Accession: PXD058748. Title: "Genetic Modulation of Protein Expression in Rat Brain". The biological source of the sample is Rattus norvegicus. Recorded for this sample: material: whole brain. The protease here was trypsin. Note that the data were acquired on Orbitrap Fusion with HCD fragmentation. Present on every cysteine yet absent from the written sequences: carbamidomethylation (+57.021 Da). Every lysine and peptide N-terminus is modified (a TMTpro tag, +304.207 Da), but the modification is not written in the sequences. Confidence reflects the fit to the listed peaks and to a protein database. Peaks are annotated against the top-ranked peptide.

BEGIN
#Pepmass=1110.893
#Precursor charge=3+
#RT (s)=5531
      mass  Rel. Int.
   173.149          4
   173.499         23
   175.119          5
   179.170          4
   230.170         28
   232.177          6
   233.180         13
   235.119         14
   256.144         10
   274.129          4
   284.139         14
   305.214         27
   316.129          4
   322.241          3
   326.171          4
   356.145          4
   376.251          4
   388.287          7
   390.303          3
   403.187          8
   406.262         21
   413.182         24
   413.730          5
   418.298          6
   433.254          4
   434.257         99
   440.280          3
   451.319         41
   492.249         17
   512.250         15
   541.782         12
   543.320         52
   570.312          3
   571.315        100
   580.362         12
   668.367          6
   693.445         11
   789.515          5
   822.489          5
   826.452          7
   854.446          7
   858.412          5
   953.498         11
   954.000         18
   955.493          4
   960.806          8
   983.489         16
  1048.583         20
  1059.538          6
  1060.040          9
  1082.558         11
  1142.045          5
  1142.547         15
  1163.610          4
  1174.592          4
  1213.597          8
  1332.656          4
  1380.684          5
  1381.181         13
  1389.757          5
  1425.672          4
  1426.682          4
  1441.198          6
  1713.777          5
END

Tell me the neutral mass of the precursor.
A neutral mass of 3329.657 Da follows from (m/z − 1.00728) × 3.

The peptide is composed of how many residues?
Number of residues: 21.

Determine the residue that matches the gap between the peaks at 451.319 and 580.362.
The gap equals 129.043 and corresponds to glutamate (E), which has a residue mass of 129.043.

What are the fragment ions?
y1 +K 451.319, y2 +E 580.362, y3 +I 693.445, y4 +E 822.489, y6 +PE 1048.583, y7 +D 1163.610, y12++ 953.498, y14++ +PD 1059.538, y16++ +VM 1174.592, y19++ +PWE 1380.684, b1 +E 434.257, b2 +H 571.315, b3 +P 668.367, b4 +W 854.446, b5 +E 983.489, b5++ 492.249, b6 +V 1082.558, b6++ 541.782, b7 +M 1213.597, b9 +PD 1425.672, b15++ 1142.045, a1 406.262, a2 543.320, a4 826.452, a5 955.493, int HP 235.119, int PW-CO 256.144, int PW 284.139, int WE 316.129, int PDL 326.171, int PEE 356.145, int PWE 413.182, int PWEV 512.250, intact tag 305.214, y12++ iso1 954.000, y14++ iso1 1060.040, y19++ iso1 1381.181, b9 iso1 1426.682

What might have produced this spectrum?
EHPWEVMPDLYFYRDPEEIEK
Est. probability: 99%

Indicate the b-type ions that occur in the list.
b1, b2, b3, b4, b5, b6, b7, b9 and b15.